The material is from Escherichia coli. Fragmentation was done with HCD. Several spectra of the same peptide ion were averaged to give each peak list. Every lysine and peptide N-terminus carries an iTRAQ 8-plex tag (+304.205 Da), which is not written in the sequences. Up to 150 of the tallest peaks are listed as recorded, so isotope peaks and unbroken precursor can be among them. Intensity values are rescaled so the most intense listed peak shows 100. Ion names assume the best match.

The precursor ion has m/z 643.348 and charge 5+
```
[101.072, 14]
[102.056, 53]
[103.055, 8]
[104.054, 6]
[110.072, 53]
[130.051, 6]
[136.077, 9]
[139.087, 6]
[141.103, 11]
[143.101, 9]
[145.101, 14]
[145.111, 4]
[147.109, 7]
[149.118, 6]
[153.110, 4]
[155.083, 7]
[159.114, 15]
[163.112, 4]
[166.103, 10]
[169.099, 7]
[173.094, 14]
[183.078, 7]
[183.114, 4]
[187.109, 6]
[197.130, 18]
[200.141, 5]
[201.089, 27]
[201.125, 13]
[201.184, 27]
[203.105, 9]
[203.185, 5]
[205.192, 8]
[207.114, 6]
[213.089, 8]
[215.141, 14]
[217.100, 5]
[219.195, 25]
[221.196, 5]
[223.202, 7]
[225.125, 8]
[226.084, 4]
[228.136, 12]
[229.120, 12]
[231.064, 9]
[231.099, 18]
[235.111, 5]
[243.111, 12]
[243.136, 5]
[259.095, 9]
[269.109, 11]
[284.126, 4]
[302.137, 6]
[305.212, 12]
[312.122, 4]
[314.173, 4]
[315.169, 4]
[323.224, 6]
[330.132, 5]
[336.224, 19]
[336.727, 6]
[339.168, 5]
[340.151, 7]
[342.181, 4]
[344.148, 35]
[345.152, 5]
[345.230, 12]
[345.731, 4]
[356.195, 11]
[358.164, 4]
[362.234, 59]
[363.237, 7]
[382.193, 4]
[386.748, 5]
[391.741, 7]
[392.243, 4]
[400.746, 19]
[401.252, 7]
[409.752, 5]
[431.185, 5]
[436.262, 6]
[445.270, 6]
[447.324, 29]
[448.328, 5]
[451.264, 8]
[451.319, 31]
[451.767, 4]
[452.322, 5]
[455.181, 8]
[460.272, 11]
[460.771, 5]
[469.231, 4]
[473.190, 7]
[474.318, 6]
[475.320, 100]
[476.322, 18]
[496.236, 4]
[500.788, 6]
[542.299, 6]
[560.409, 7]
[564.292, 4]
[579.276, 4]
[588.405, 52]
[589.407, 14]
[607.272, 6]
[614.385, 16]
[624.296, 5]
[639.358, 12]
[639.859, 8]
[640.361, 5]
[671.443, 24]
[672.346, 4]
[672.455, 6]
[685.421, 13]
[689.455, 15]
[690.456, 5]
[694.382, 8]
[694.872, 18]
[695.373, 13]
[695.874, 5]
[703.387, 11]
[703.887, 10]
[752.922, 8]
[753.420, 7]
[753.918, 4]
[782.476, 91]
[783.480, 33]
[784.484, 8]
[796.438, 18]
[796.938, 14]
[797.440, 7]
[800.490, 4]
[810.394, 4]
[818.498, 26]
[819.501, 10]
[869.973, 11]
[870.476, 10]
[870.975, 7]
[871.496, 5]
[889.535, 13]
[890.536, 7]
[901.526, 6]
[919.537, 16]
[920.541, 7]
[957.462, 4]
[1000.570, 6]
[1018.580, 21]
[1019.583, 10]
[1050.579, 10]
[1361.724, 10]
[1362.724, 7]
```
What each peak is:
451.319  y1 +K
614.385  y2 +Y
685.421  y3 +A
782.476  y4 +P
391.741  y4++
919.537  y5 +H
460.272  y5++
1050.579  y6 +M
639.358  y8++ +NL
703.387  y9++ +Q
752.922  y10++ +V
796.438  y11++ +S
869.973  y12++ +F
362.234  b1 +G
475.320  b2 +L
588.405  b3 +L
689.455  b4 +T
818.498  b5 +E
889.535  b6 +A
1018.580  b7 +E
1361.724  b10 +LDD
694.872  y9-NH3++
671.443  b4-H2O
800.490  b5-H2O
1000.570  b7-H2O
447.324  a2
560.409  a3
141.103  int(PA-CO)
159.114  int(SV-CO)
169.099  int(PA)
173.094  int(EA-CO)
183.078  int(EA-H2O)
187.109  int(SV)
197.130  int(LT-H2O)
200.141  int(VQ-CO)
201.089  int(EA)
201.125  int(LD-CO)
203.105  int(TE-CO)
207.114  int(FS-CO)
213.089  int(TE-H2O)
215.141  int(LT)
217.100  int(FS-H2O)
225.125  int(EL-H2O)
228.136  int(VQ)
229.120  int(LD)
231.064  int(DD)
231.099  int(TE)
235.111  int(FS)
243.111  int(QN)
243.136  int(EL)
269.109  int(MH)
284.126  int(TEA-H2O)
302.137  int(TEA)
312.122  int(EAE-H2O)
314.173  int(AEL)
315.169  int(SVQ)
330.132  int(EAE)
340.151  int(ELD-H2O)
342.181  int(VQN)
344.148  int(LDD)
356.195  int(QNL)
358.164  int(ELD)
382.193  int(LMH)
431.185  int(TEAE)
473.190  int(ELDD)
496.236  int(NLMH)
101.072  imm(Q)
102.056  imm(E)
104.054  imm(M)
110.072  imm(H)
136.077  imm(Y)
305.212  intact tag
345.152  int(LDD) iso1
363.237  b1 iso1
392.243  y4++ iso1
448.328  a2 iso1
452.322  y1 iso1
460.771  y5++ iso1
476.322  b2 iso1
589.407  b3 iso1
639.859  y8++ iso1
640.361  y8++ iso2
672.455  b4-H2O iso1
690.456  b4 iso1
695.373  y9-NH3++ iso1
695.874  y9-NH3++ iso2
703.887  y9++ iso1
753.420  y10++ iso1
753.918  y10++ iso2
783.480  y4 iso1
784.484  y4 iso2
796.938  y11++ iso1
797.440  y11++ iso2
819.501  b5 iso1
870.476  y12++ iso1
870.975  y12++ iso2
890.536  b6 iso1
920.541  y5 iso1
1019.583  b7 iso1
1362.724  b10 iso1
Sequences that fit: {"GLLTEAELDDIFSVQNLMHPAYK": "confident, 99%"}
Molecular formula: C131[13C]14H230N34[15N]2O43S; Explained intensity: 79%; From protein: Aspartate ammonia-lyase (aspA, P0AC38); Taxon: Escherichia coli